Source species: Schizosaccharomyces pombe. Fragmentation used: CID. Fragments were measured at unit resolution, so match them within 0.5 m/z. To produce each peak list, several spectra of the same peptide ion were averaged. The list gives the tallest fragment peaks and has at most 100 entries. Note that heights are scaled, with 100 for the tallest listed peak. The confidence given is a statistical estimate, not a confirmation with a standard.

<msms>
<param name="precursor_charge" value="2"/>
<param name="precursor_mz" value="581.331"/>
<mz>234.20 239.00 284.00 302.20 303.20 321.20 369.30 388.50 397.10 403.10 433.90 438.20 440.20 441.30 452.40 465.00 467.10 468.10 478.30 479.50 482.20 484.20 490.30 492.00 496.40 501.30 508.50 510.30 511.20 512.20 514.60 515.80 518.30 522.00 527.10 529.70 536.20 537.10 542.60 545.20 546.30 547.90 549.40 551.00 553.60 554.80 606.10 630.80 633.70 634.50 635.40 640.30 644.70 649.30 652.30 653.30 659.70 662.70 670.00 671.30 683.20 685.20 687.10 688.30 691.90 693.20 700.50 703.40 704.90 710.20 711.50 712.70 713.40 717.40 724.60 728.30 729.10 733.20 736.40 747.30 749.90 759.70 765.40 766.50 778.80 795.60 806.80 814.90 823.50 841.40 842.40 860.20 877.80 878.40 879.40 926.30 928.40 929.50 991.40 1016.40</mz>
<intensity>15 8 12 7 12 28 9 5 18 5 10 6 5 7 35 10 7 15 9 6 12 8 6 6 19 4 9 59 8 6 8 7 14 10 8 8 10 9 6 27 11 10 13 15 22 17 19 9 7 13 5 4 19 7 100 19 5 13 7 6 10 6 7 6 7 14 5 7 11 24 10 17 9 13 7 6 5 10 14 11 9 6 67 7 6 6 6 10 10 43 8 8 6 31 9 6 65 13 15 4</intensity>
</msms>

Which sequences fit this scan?
* GLLLLAEMSSK	almost certain

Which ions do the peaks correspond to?
y2: 234.20
b3: 284.00
y3: 321.20
a4: 369.30
b4: 397.10
y4: 452.40
y9++: 496.40
b5: 510.30
b5 13C: 511.20
y6: 652.30
y6 13C: 653.30
b7: 710.20
y7-H2O: 747.30
y7: 765.40
y7 13C: 766.50
b8-H2O: 823.50
b8: 841.40
b8 13C: 842.40
y8: 878.40
y8 13C: 879.40
b9: 928.40
b9 13C: 929.50
y9: 991.40

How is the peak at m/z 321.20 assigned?
That's y3 at m/z 321.20, in other words the last 3 residues (SSK), charge 1+.

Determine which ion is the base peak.
The ion at m/z 652.30 is y6, corresponding to the last 6 residues (AEMSSK), charge 1+.

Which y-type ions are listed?
y2, y3, y4, y6, y7, y8 and y9.

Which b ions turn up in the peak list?
b3, b4, b5, b7, b8 and b9.